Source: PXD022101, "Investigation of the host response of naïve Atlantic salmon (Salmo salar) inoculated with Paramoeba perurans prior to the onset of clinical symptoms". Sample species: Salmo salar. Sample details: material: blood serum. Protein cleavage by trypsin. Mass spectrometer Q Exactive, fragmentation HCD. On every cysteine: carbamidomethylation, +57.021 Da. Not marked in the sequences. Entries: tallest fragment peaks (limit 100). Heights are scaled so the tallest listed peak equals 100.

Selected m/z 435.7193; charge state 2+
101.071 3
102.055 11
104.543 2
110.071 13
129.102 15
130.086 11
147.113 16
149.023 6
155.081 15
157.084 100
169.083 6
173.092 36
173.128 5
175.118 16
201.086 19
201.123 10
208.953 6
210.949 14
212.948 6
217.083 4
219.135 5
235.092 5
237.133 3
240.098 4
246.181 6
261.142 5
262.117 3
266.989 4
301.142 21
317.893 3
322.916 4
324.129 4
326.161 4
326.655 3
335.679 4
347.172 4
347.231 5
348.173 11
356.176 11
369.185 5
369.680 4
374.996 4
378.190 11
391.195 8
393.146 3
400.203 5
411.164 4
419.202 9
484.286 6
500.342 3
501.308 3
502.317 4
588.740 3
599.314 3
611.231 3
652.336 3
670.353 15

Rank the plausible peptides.
AEADHSLK 99%

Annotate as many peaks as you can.
147.113 y1+ | 347.231 y3+ | 484.286 y4+ | 599.314 y5+ | 670.353 y6+ | 335.679 y6++ | 400.203 y7++ | 201.086 b2+ | 129.102 y1-H2O+ | 130.086 y1-NH3+ | 652.336 y6-H2O+ | 391.195 y7-H2O++ | 173.092 a2+ | 324.129 int(ADH) | 411.164 int(ADHS) | 102.055 imm. E | 110.071 imm. H